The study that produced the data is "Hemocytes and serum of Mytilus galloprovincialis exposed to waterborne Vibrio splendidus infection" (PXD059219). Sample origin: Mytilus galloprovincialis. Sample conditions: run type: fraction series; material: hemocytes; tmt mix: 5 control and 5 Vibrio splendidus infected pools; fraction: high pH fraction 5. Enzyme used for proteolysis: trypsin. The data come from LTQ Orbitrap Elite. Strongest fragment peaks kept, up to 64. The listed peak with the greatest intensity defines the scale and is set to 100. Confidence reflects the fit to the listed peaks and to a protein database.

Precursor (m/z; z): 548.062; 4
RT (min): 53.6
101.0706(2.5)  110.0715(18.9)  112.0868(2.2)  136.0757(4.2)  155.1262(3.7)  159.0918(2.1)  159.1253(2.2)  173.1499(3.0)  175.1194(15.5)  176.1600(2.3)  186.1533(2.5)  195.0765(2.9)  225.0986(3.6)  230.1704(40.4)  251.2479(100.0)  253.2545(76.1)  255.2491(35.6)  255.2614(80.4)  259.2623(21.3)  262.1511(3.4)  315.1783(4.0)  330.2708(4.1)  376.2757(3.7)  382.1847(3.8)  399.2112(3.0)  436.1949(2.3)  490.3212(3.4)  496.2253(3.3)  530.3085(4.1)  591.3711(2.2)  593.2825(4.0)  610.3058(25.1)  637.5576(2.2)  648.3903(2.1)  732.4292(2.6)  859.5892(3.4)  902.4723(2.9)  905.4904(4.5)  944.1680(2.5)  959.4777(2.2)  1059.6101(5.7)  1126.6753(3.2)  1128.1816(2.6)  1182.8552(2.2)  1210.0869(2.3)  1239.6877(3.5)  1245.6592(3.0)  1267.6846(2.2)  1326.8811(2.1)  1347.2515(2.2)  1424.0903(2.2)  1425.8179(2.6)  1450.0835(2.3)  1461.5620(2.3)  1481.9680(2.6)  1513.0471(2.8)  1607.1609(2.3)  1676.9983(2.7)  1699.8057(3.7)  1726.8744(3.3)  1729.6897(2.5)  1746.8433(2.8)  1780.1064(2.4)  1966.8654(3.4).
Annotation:
175.1194  y1
262.1511  y2
399.2112  y3
610.3058  y5
1245.6592  y8
1059.6101  b5
530.3085  b5^2
1676.9983  b8
382.1847  y3-NH3
496.2253  y4-NH3
593.2825  y5-NH3
110.0715  Imm-H
112.0868  Imm-R-NH3
136.0757  Imm-Y
230.1704  intact tag
Candidate: (tmt)-K(tmt)IEDDYK(tmt)PNHSR, very strong, 99%
Mods: a TMT 6/10/11-plex tag on the N-terminus, a TMT 6/10/11-plex tag on K1 and a TMT 6/10/11-plex tag on K7
Molecular formula: C88[13C]12H160N23[15N]3O28
Share of listed intensity explained: 24%
Backbone bonds with an ion: 7 of 11
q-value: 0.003
Protein match: LIM domain-binding protein 3 (MGAL_10B062920, A0A8B6DNG4)
Position in protein: 184-195
Neutral mass: 2188.219 Da
Order taken from the database: K1-D4, Y6-K7